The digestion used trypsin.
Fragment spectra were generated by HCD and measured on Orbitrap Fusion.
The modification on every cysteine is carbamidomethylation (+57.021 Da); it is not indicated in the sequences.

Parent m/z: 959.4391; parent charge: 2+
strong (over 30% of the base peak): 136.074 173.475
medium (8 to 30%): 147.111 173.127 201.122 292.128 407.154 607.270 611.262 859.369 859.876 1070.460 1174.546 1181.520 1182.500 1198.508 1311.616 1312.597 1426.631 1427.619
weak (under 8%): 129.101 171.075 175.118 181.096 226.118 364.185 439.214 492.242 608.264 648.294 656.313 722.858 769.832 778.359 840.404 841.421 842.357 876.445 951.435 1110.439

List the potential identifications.
SLYQDIQDDTKGDYEK
Est. probability: 0.99

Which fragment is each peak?
y1-H2O 129.101, immonium Y 136.074, y1 147.111, a2 173.127, b2 201.122, b3 364.185, int YQD 407.154, y3 439.214, b4 492.242, b5 607.270, y5 611.262, y11 2+ 656.313, y7 840.404, y14 2+ 859.369, y14 2+ isotope 859.876, y9 1070.460, y10 1198.508, y11 1311.616, y12 1426.631

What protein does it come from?
Annexin (H4Q32_003051, A0ABQ8MPI8), residues 295 to 310; number of other genes with the same peptide: 1.

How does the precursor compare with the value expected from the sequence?
The calculated m/z comes out at 959.4393, for an error of -0.2 ppm.

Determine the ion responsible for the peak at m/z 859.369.
Ion y14 2+ is the peak at m/z 859.369: the last 14 residues (YQDIQDDTKGDYEK), charge 2+.